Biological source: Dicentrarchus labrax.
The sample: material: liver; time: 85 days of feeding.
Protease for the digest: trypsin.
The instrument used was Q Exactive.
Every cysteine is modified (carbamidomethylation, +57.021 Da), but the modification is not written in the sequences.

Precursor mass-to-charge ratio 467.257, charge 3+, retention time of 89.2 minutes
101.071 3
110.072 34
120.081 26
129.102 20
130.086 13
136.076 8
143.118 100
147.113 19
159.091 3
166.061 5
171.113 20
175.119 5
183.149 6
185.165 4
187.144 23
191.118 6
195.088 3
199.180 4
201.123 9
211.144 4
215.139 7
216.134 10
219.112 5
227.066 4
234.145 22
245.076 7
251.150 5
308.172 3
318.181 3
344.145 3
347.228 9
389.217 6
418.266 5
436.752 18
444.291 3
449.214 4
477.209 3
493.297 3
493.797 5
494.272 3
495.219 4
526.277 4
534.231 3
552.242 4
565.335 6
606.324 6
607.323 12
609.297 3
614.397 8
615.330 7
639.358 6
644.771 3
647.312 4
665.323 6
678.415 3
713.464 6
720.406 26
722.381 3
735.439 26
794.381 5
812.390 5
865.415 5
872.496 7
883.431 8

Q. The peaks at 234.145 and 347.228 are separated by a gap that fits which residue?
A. It works out to 113.083, which fits leucine or isoleucine (L/I) (residue mass 113.084).

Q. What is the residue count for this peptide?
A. Residue count: 13.

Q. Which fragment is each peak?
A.
147.11	y(1)
234.15	y(2)
347.23	y(3)
418.27	y(4)
565.34	y(5)
678.42	y(6)
735.44	y(7)
872.50	y(8)
436.75	y(8)(2+)
493.30	y(9)(2+)
615.33	y(11)(2+)
171.11	b(2)
665.32	b(6)
129.10	y(1)-18
130.09	y(1)-17
216.13	y(2)-18
201.12	y(4)-17(2+)
606.32	y(11)-18(2+)
647.31	b(6)-18
143.12	a(2)
191.12	FA-28 internal
195.09	HG internal
219.11	FA internal
227.07	ED-18 internal
245.08	ED internal
251.15	IH internal
308.17	IHG internal
318.18	GLF internal
344.15	VED internal
389.22	GLFA internal
495.22	EDIH internal
110.07	Imm-H
120.08	Imm-F

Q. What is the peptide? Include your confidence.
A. AVEDIHGLFALSK
Conf.: confident, 99%
Other contenders: nothing close

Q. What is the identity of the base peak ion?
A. The m/z 143.118 peak is a(2), meaning the first 2 residues (AV), charge 1+, minus CO.